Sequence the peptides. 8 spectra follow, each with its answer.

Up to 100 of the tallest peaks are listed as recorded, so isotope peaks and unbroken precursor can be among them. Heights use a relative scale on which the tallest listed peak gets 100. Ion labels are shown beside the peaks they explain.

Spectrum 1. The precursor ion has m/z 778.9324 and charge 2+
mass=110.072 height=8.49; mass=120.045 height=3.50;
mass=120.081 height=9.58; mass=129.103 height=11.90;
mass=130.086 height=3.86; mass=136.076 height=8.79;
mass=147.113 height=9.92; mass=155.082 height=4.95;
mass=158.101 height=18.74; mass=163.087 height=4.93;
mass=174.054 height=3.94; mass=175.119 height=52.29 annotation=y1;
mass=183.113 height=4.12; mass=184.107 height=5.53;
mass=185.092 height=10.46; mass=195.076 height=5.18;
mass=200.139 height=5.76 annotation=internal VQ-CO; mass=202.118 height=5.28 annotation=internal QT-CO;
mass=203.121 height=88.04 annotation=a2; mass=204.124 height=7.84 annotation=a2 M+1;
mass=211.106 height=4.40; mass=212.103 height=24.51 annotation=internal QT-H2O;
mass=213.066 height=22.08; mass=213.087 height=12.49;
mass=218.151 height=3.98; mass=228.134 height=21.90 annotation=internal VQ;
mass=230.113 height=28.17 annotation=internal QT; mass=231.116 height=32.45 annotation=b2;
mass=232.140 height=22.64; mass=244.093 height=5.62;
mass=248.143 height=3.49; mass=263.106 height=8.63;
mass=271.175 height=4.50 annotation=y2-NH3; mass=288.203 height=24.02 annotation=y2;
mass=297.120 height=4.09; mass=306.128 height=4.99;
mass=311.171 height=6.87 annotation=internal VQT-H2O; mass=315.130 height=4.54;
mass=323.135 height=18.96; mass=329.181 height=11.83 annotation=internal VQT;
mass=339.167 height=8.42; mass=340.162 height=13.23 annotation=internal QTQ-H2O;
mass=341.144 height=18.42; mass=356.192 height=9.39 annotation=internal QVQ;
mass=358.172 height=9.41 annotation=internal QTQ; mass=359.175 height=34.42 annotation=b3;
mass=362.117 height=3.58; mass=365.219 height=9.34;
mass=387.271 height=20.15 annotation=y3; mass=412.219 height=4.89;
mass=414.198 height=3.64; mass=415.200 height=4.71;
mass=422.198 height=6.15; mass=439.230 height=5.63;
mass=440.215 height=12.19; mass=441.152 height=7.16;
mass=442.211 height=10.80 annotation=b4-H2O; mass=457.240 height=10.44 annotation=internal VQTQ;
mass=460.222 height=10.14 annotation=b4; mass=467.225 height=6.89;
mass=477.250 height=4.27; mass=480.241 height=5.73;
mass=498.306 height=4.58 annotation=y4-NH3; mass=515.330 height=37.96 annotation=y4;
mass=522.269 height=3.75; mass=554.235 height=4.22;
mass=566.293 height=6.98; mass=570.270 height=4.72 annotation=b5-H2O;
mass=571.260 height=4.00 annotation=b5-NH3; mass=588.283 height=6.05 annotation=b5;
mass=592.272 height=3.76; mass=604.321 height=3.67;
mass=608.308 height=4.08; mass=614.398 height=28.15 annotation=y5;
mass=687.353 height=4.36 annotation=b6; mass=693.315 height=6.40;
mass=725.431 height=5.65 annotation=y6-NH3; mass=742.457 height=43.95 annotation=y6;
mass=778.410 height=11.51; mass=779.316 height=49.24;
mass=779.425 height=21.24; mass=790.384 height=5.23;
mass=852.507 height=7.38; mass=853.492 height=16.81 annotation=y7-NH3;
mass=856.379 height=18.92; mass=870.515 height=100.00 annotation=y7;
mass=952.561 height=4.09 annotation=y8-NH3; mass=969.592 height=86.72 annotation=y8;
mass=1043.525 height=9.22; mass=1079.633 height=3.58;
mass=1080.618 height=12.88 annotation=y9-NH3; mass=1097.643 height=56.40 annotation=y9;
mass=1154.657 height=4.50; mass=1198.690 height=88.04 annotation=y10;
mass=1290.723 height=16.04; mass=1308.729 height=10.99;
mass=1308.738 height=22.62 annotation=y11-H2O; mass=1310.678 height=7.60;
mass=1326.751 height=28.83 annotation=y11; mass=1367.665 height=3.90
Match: MVQTQVQQVQVLR, probability 0.99
Formula: C66H117N21O20S
Theoretical neutral mass: 1555.8504 Da
Mass error: -0.1 ppm
Stretches of unproven order: M1-V2

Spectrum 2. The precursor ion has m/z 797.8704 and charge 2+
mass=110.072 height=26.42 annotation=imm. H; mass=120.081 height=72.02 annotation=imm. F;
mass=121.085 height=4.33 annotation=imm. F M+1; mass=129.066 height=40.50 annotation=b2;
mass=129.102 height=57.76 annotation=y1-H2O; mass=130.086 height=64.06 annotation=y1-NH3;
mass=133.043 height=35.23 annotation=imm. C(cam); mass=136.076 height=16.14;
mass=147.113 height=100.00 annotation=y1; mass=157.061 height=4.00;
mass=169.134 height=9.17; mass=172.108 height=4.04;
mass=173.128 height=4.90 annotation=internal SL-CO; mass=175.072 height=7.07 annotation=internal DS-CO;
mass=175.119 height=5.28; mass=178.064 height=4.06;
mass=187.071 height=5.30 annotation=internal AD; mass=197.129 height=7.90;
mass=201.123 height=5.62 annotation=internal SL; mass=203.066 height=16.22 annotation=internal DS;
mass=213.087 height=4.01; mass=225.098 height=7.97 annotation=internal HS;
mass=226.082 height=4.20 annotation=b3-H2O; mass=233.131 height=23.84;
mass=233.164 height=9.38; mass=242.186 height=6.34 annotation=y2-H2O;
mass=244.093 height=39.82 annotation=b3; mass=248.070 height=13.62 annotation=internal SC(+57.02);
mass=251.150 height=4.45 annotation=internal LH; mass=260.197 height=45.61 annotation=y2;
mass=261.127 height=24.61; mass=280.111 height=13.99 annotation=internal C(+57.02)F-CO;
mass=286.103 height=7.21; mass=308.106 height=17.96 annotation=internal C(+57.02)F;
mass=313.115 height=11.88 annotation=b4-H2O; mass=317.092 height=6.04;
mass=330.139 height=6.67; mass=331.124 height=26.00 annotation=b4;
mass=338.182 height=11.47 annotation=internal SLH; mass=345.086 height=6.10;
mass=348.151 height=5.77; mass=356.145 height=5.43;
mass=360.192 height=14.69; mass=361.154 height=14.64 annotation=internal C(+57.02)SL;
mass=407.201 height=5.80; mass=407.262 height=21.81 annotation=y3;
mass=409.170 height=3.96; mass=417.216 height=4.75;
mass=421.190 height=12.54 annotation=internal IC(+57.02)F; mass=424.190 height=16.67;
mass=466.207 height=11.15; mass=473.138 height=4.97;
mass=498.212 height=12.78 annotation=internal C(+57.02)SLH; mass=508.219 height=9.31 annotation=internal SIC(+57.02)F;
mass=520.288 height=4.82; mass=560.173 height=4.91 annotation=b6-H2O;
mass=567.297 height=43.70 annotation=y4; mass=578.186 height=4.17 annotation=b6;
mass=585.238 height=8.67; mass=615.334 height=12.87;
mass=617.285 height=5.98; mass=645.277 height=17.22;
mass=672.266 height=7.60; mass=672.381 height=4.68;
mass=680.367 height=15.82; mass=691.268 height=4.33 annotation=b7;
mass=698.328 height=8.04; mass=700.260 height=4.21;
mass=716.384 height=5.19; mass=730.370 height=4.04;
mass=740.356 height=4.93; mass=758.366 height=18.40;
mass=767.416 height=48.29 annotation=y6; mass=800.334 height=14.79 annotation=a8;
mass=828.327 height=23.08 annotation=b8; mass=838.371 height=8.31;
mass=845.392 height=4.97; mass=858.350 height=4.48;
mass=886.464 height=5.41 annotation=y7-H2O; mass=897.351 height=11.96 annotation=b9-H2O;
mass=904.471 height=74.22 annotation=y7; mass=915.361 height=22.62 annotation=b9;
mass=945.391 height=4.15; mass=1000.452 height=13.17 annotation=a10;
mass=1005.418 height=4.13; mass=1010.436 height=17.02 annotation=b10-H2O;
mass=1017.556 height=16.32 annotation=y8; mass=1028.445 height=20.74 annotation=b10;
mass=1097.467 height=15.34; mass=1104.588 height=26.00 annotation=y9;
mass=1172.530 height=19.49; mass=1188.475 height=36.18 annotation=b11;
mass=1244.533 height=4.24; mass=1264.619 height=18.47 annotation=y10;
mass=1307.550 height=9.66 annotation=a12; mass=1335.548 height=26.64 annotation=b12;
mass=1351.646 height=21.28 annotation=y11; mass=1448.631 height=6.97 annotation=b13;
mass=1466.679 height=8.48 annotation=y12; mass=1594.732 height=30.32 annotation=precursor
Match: GADSC(+57.02)SLHSIC(+57.02)FIK, probability 0.99
Formula: C67H107N19O22S2
Theoretical neutral mass: 1593.7279 Da
Mass error: -1.1 ppm
Stretches of unproven order: G1-A2

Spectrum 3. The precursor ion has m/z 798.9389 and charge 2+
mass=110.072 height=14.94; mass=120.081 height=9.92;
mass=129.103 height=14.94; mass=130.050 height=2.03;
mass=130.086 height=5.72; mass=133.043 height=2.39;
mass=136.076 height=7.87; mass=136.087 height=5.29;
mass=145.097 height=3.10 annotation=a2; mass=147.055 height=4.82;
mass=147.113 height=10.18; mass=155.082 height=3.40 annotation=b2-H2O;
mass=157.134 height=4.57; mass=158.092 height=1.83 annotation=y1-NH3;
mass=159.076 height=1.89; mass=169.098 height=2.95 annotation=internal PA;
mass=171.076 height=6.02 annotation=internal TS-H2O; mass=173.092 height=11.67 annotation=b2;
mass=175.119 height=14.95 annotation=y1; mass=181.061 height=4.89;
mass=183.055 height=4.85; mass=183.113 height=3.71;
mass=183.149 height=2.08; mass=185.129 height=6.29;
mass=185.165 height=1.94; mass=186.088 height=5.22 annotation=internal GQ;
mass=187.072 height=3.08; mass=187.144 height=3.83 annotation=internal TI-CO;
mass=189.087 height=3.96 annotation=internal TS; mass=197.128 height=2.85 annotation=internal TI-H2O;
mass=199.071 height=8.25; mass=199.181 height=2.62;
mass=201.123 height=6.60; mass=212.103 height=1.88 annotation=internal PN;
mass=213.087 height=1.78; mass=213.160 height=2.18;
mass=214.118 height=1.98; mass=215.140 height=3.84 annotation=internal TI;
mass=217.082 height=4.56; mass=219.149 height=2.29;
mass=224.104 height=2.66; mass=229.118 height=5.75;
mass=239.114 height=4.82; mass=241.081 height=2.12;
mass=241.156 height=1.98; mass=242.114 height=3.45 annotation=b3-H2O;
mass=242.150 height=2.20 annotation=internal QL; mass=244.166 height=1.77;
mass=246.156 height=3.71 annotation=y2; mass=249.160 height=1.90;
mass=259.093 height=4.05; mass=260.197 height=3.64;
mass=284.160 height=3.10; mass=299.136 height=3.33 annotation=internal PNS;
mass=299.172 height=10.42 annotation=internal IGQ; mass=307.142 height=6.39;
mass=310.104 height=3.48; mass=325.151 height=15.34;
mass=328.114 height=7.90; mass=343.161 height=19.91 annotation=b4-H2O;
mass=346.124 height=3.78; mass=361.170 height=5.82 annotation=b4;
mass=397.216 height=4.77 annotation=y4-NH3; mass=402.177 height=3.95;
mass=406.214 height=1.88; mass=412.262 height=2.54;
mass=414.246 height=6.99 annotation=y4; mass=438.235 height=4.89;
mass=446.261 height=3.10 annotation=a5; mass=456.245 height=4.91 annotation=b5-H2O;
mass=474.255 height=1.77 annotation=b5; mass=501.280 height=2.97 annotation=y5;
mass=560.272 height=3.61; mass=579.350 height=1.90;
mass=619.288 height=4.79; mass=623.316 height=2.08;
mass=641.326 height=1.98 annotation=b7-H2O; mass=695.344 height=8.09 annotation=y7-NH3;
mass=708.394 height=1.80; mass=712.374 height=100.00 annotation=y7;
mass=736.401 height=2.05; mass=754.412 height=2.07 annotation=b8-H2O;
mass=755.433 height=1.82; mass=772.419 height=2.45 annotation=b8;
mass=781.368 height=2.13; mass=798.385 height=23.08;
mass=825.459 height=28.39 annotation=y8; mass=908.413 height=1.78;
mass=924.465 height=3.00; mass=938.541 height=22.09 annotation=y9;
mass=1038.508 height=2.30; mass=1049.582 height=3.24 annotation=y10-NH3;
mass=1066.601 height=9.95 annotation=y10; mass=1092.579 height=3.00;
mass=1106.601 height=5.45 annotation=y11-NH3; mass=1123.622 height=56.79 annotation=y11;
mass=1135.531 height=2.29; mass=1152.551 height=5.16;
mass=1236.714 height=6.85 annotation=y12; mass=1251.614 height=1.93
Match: ATSTIGQLIPNSPAAR, probability 0.99
Formula: C68H117N21O23
Theoretical neutral mass: 1595.8631 Da
Mass error: +0.1 ppm
Taxon: Spodoptera frugiperda
Stretches of unproven order: A1-T2, S3-T4, P10-N11, P13-A14

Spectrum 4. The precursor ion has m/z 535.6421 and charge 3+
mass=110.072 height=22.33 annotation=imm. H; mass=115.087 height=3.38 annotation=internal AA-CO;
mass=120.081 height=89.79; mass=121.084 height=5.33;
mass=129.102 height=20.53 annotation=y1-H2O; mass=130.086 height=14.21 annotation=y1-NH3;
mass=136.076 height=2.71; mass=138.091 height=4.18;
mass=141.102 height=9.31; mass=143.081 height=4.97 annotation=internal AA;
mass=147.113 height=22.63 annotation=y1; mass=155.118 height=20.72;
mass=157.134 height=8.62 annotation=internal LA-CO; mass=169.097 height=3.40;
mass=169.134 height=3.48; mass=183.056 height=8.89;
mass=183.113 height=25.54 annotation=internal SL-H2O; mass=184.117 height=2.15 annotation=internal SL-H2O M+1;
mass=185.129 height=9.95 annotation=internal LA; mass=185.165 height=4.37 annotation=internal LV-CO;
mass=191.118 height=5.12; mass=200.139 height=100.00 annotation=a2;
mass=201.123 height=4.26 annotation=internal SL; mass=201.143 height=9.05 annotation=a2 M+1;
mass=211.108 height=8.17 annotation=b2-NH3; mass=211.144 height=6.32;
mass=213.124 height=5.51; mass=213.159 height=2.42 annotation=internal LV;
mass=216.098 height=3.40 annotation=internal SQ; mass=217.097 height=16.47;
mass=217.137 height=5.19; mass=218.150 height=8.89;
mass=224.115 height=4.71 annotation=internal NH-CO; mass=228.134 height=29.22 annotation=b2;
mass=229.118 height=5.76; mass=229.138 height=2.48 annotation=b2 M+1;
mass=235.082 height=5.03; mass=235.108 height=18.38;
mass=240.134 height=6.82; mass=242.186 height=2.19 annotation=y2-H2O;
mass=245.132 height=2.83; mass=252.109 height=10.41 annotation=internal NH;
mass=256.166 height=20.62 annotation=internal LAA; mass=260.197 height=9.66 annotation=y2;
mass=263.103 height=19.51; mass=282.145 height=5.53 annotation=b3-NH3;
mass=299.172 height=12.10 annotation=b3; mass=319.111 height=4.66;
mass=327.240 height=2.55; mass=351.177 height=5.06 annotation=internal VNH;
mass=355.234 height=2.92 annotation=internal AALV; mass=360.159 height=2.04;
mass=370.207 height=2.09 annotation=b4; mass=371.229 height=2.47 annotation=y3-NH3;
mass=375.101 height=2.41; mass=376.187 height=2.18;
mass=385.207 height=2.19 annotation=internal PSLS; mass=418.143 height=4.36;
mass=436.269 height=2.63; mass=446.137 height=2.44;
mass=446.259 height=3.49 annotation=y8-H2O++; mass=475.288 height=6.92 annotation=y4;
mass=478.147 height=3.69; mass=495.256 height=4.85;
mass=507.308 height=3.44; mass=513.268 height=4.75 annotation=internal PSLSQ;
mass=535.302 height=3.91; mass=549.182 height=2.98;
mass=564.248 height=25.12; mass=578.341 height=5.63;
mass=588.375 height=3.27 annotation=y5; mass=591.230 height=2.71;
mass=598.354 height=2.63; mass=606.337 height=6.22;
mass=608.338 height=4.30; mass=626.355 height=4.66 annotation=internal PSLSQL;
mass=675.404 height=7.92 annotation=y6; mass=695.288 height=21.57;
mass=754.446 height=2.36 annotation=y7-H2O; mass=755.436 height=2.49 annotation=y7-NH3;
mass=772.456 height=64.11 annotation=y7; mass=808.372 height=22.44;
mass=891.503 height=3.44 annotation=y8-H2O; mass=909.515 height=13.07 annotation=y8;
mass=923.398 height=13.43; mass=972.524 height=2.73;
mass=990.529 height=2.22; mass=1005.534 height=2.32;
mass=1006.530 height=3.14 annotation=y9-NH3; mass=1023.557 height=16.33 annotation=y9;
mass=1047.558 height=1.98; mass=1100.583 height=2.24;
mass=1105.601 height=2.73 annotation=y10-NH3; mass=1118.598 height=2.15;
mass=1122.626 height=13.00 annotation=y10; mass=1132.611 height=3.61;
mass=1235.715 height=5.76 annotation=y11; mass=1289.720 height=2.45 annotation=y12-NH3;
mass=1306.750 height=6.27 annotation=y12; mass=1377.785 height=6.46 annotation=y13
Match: NLAALVNHPSLSQLK, probability 0.99
Formula: C71H121N21O21
Theoretical neutral mass: 1603.9046 Da
Mass error: -0.1 ppm
Stretches of unproven order: N1-L2, S12-Q13

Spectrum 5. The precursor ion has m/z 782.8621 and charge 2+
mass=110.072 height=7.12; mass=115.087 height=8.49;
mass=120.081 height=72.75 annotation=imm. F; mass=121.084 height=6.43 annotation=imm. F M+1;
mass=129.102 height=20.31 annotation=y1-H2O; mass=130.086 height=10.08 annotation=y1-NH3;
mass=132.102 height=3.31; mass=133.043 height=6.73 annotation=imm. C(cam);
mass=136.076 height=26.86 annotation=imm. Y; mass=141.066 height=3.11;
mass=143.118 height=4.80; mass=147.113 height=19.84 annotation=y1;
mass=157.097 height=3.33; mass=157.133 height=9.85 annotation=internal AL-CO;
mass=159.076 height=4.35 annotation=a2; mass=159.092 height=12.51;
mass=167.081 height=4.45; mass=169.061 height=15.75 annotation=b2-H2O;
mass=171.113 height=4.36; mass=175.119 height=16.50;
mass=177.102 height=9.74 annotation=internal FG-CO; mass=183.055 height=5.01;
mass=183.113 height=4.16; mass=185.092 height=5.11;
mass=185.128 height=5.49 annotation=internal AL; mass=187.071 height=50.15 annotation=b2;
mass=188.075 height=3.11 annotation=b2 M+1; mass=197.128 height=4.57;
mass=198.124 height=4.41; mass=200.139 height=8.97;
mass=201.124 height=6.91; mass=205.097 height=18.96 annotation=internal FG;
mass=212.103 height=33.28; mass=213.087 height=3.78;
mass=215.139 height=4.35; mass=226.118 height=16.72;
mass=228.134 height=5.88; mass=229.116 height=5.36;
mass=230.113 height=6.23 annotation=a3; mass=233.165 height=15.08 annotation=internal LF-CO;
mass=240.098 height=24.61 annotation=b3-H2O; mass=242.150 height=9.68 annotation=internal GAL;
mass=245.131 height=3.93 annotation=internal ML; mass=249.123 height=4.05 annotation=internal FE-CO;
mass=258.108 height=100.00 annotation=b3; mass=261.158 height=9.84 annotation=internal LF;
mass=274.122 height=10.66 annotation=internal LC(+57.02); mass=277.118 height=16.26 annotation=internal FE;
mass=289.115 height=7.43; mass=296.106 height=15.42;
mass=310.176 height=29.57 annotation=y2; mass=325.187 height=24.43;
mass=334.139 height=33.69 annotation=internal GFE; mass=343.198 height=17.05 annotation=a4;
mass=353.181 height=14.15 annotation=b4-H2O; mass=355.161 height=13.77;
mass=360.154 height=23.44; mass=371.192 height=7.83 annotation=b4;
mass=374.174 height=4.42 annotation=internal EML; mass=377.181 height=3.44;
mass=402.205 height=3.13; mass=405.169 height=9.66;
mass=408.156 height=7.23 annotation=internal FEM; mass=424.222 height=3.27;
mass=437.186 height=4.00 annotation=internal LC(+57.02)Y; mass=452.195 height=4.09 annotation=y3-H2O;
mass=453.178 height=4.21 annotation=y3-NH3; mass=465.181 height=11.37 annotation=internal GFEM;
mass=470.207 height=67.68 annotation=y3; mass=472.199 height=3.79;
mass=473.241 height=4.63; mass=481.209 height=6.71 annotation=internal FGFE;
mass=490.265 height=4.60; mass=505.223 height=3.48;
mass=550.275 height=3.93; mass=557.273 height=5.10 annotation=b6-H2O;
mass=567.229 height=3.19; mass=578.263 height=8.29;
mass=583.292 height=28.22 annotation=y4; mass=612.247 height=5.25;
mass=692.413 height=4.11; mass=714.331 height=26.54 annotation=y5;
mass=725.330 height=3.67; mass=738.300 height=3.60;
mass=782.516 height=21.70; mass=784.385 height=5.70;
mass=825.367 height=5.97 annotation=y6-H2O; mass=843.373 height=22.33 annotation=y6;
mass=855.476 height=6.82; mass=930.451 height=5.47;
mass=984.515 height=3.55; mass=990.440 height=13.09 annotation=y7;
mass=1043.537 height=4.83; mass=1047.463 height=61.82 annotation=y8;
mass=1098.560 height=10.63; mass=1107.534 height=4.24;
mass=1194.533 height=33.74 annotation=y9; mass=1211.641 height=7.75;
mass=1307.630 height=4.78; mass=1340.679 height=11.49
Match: EGALFGFEMLC(+57.02)YK, probability 0.99
Formula: C72H105N15O20S2
Theoretical neutral mass: 1563.7102 Da
Mass error: -0.3 ppm
Stretches of unproven order: E1-G2

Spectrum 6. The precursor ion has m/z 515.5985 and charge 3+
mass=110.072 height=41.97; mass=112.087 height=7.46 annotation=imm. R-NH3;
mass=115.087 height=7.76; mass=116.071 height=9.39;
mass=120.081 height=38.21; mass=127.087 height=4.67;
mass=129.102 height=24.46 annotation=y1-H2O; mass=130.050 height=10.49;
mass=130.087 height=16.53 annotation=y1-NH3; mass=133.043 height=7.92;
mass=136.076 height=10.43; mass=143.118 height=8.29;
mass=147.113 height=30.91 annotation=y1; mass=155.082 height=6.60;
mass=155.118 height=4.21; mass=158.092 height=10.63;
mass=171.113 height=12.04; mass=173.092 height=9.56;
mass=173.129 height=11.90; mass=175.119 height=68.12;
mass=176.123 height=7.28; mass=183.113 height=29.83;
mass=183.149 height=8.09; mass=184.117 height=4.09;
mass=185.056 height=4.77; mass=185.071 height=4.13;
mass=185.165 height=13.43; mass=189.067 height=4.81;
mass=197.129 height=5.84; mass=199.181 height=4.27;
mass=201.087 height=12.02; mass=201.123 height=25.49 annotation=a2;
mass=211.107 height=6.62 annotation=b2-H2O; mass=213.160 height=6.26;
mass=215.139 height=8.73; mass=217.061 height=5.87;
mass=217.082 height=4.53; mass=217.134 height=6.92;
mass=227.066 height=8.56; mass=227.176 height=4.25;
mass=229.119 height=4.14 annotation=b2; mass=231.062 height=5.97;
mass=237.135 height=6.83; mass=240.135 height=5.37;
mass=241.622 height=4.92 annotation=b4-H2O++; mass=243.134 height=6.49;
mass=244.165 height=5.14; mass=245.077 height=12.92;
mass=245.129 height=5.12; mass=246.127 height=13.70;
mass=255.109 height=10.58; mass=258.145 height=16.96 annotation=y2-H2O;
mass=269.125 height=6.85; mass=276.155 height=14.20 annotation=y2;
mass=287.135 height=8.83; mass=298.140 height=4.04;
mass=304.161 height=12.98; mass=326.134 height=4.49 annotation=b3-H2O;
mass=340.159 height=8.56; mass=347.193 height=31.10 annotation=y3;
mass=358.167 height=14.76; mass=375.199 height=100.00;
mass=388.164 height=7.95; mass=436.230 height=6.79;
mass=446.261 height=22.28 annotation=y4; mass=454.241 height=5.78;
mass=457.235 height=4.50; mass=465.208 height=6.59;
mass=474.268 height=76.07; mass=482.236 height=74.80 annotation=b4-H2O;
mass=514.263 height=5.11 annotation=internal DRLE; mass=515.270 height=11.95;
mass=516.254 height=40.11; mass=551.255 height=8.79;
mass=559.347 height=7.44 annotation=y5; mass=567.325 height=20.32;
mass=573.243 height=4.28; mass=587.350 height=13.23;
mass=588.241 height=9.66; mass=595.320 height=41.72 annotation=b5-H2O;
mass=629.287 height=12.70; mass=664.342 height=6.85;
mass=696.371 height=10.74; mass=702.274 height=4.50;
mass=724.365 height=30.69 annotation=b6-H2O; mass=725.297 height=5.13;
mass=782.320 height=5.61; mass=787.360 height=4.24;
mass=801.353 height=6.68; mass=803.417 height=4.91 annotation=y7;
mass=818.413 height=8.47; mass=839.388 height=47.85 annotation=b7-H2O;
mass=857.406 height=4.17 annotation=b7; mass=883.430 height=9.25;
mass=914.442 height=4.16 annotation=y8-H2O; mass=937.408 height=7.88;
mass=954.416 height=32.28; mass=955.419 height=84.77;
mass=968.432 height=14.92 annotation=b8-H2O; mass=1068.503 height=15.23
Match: EVDRLEDELVAEK, probability 0.99
Formula: C65H109N17O26
Theoretical neutral mass: 1543.7730 Da
Mass error: +0.5 ppm
Stretches of unproven order: E1-V2, D3-E6

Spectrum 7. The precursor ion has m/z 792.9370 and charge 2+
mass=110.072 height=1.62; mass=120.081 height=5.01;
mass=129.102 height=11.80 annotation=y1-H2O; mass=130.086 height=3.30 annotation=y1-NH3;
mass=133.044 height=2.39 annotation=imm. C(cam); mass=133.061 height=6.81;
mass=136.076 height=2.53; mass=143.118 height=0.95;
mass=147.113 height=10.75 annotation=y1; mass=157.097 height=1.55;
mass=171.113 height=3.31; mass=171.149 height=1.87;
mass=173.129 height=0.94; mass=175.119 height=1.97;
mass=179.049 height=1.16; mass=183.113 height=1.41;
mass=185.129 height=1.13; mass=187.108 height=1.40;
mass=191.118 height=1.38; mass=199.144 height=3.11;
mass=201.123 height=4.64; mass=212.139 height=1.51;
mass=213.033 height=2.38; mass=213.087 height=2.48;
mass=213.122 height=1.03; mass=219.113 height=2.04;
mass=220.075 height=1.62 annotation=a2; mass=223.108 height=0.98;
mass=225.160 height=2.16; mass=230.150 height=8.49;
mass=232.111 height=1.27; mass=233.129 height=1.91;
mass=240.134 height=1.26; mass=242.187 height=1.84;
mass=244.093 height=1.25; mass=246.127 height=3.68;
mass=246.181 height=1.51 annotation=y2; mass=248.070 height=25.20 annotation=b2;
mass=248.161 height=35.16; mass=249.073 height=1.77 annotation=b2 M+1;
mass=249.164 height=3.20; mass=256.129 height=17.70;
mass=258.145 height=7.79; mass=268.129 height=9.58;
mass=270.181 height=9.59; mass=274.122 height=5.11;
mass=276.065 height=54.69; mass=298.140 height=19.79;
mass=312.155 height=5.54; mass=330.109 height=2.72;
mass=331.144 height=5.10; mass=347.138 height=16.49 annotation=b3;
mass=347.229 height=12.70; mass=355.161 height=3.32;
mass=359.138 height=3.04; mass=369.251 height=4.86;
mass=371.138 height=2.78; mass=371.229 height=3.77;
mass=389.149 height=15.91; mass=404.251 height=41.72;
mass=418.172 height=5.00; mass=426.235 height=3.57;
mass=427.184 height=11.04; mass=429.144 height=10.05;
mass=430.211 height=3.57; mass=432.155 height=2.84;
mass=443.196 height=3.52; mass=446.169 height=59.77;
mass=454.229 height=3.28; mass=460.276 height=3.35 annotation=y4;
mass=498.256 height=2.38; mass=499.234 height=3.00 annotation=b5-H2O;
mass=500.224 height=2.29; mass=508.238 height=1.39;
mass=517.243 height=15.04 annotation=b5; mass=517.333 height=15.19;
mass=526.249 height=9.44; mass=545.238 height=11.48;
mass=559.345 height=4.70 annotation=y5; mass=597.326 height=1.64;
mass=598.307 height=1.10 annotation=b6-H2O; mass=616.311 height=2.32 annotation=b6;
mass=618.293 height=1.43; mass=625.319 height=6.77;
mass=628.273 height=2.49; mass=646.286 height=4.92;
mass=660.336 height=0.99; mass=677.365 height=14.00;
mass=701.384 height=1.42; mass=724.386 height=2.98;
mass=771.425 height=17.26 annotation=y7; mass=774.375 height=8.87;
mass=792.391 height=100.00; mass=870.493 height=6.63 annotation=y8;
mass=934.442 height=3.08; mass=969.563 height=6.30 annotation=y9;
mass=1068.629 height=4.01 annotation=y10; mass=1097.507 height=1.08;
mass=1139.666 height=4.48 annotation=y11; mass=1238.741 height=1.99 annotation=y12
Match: SC(+57.02)VVAVVVPDVDVVK, probability 0.99
Formula: C70H121N17O22S
Theoretical neutral mass: 1583.8593 Da
Mass error: +0.1 ppm
Stretches of unproven order: S1-C2, P9-D10, D12-V13

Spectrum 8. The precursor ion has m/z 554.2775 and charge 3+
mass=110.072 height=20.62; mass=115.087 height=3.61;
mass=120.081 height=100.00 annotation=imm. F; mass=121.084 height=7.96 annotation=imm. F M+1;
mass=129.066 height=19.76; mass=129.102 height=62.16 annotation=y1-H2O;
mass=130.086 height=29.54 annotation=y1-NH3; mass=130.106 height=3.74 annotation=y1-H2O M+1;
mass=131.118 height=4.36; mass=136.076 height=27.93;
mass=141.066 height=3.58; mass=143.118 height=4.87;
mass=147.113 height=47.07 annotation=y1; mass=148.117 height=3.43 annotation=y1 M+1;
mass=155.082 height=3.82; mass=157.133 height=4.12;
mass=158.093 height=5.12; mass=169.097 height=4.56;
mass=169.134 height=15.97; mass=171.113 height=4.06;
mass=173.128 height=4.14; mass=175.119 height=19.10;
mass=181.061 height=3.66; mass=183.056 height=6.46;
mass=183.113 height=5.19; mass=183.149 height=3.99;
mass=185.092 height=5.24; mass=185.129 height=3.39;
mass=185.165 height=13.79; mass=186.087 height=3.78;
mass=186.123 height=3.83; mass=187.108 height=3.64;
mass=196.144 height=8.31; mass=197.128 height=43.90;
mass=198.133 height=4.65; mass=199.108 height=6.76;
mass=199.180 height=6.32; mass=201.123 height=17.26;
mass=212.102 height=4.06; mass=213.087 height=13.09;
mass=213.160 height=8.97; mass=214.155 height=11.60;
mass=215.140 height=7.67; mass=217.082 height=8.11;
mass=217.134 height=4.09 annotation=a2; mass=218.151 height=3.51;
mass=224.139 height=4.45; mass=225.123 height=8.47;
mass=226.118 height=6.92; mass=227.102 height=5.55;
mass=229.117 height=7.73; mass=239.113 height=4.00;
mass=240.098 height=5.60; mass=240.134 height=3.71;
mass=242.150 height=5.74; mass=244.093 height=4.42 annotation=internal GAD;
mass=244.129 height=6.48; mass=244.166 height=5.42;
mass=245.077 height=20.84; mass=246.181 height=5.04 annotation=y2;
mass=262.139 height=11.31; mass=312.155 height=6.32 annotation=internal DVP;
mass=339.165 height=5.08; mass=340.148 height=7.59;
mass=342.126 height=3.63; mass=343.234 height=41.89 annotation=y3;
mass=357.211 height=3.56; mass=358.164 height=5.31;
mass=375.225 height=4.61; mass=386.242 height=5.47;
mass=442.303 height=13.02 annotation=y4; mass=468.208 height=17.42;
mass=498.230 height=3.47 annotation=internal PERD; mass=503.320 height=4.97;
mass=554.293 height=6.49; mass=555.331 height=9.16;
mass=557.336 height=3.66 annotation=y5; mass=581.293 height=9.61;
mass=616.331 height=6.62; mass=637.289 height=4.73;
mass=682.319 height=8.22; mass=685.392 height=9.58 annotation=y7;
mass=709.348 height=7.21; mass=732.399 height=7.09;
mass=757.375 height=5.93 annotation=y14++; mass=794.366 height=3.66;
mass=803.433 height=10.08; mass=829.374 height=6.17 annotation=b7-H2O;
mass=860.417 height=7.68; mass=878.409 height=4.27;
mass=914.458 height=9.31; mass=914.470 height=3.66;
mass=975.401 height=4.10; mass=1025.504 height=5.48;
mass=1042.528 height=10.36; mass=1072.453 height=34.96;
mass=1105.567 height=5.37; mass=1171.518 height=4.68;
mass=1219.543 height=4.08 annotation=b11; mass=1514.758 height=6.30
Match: FPERDTTEGADVPVK, probability 0.99
Formula: C72H113N19O26
Theoretical neutral mass: 1659.8104 Da
Mass error: +0.2 ppm
Stretches of unproven order: P2-E8, G9-A10

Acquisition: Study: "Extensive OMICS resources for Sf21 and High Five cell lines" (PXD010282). The study's record names Spodoptera frugiperda and Trichoplusia ni. The sample was digested using trypsin. The peak lists were processed by MaxQuant, which moves fragments of known charge to their 1+ m/z.